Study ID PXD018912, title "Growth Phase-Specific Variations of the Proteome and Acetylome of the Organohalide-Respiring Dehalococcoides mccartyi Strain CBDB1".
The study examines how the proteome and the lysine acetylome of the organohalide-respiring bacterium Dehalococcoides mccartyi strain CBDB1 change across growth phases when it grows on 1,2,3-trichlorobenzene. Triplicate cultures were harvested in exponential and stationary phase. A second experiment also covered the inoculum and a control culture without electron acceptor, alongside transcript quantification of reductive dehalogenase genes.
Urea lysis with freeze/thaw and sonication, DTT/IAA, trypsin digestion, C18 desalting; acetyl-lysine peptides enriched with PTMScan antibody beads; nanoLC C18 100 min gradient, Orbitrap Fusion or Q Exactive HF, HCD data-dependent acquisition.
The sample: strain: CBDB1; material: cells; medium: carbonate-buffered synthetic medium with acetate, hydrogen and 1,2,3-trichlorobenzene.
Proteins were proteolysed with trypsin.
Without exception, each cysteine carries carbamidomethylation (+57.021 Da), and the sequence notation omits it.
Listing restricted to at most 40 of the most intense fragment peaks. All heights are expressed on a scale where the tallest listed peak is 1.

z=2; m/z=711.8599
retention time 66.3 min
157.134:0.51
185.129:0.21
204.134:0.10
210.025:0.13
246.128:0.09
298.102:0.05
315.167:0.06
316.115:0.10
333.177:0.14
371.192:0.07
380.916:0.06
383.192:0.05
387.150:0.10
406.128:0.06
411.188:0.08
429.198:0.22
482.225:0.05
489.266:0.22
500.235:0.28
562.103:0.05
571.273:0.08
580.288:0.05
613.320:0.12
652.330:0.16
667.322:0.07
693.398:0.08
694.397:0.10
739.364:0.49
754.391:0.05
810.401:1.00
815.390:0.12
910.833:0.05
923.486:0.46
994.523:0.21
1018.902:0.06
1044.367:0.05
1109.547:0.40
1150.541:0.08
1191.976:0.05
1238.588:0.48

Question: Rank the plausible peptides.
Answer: AIEDALASYGVEGK
Confidence: 0.99

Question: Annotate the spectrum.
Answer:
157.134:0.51 [a2]
185.129:0.21 [b2]
204.134:0.10 [y2]
210.025:0.13 [?]
246.128:0.09 [?]
298.102:0.05 [EDA-H2O internal]
315.167:0.06 [y3-H2O]
316.115:0.10 [EDA internal]
333.177:0.14 [y3]
371.192:0.07 [DALA internal]
380.916:0.06 [?]
383.192:0.05 [?]
387.150:0.10 [?]
406.128:0.06 [?]
411.188:0.08 [b4-H2O]
429.198:0.22 [b4]
482.225:0.05 [b5-H2O]
489.266:0.22 [y5]
500.235:0.28 [b5]
562.103:0.05 [?]
571.273:0.08 [?]
580.288:0.05 [?]
613.320:0.12 [b6]
652.330:0.16 [y6]
667.322:0.07 [?]
693.398:0.08 [?]
694.397:0.10 [?]
739.364:0.49 [y7]
754.391:0.05 [?]
810.401:1.00 [y8]
815.390:0.12 [?]
910.833:0.05 [?]
923.486:0.46 [y9]
994.523:0.21 [y10]
1018.902:0.06 [?]
1044.367:0.05 [?]
1109.547:0.40 [y11]
1150.541:0.08 [?]
1191.976:0.05 [?]
1238.588:0.48 [y12]

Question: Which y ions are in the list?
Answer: y2, y3, y5, y6, y7, y8, y9, y10, y11 and y12.